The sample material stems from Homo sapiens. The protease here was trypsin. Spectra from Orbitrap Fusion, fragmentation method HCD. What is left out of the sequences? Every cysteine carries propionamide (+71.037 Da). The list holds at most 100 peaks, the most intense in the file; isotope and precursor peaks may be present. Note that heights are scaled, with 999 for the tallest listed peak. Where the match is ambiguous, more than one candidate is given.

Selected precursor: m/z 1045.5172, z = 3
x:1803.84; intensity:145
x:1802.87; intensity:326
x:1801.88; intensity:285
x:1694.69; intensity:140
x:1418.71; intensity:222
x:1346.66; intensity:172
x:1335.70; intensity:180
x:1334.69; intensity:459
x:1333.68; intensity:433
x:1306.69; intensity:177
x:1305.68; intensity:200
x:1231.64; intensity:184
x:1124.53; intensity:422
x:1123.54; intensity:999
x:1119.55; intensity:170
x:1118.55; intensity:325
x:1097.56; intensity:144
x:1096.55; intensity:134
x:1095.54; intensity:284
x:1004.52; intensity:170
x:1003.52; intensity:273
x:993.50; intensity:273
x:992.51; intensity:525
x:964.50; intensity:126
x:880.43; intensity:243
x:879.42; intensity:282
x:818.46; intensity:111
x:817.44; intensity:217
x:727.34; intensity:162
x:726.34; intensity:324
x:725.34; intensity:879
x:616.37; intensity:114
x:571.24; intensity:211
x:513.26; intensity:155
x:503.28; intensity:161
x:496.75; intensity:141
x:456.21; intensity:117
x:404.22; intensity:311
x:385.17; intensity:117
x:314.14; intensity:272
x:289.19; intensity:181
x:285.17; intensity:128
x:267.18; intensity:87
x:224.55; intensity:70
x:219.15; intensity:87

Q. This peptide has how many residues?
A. It has 29 residues.

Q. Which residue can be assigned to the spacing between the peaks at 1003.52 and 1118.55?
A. The interval measures 115.03 and matches aspartate (D), residue mass 115.03.

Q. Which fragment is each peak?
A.
m/z 289.19: y3
m/z 404.22: y4
m/z 503.28: y5
m/z 616.37: y6
m/z 817.44: y8
m/z 1003.52: y9
m/z 1118.55: y10
m/z 1231.64: y11
m/z 1346.66: y12
m/z 1801.88: y17
m/z 285.17: b2
m/z 513.26: b4
m/z 725.34: b6
m/z 879.42: b8
m/z 992.51: b9
m/z 496.75: b9++
m/z 1123.54: b10
m/z 1333.68: b12
m/z 1095.54: a10
m/z 1305.68: a12
m/z 314.14: int PDT
m/z 385.17: int PDTA
m/z 456.21: int PDTAA
m/z 571.24: int PDTAAD
m/z 726.34: b6 M+1
m/z 727.34: b6 M+2
m/z 880.43: b8 M+1
m/z 1004.52: y9 M+1
m/z 1096.55: a10 M+1
m/z 1097.56: a10 M+2
m/z 1119.55: y10 M+1
m/z 1306.69: a12 M+1
m/z 1334.69: b12 M+1
m/z 1335.70: b12 M+2
m/z 1802.87: y17 M+1

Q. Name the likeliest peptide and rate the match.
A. RQPMPDPGLMPLPDTAADLDWSNLVDAAK [0.99]